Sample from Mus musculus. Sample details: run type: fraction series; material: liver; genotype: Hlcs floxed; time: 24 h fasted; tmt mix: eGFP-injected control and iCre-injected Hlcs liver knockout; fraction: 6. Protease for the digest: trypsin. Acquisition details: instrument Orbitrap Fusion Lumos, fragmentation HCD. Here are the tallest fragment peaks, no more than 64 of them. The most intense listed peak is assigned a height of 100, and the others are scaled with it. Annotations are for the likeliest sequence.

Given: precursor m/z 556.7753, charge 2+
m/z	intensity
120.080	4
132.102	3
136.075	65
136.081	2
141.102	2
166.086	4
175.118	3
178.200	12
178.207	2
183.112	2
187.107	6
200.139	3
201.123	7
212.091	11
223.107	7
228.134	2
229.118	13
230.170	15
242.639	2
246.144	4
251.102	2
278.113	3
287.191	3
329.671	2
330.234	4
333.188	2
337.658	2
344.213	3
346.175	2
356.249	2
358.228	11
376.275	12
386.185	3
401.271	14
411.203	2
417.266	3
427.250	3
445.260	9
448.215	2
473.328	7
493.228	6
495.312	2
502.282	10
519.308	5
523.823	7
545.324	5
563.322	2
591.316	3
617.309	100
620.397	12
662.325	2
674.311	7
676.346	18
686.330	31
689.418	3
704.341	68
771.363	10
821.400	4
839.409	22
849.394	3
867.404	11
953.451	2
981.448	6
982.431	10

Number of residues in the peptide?
It contains 9 residues.

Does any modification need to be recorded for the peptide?
Yes, the peptide is modified: a TMT 6/10/11-plex tag on the N-terminus.

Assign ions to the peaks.
y1 at 132.10; y2 at 246.14; b1 at 287.19; b2 at 344.21; b3 at 445.26; b4 at 502.28; b5 at 617.31; b6 at 704.34; b7 at 867.40; b8 at 981.45; y2-H2O at 228.13; y2-NH3 at 229.12; b3-H2O at 427.25; b6-H2O at 686.33; b7-H2O at 849.39; a3 at 417.27; a6 at 676.35; a7 at 839.41; a8 at 953.45; internal-SY-CO at 223.11; internal-SY at 251.10; internal-YN at 278.11; imm(Y) at 136.08; tag ion at 230.17

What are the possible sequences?
[+229.1629]-GGTGDSYNL (99%)

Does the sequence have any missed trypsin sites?
The peptide contains none.

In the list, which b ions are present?
b1, b2, b3, b4, b5, b6, b7 and b8.

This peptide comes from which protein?
Cathepsin Z (Ctsz, Q9WUU7), residues 285 to 293.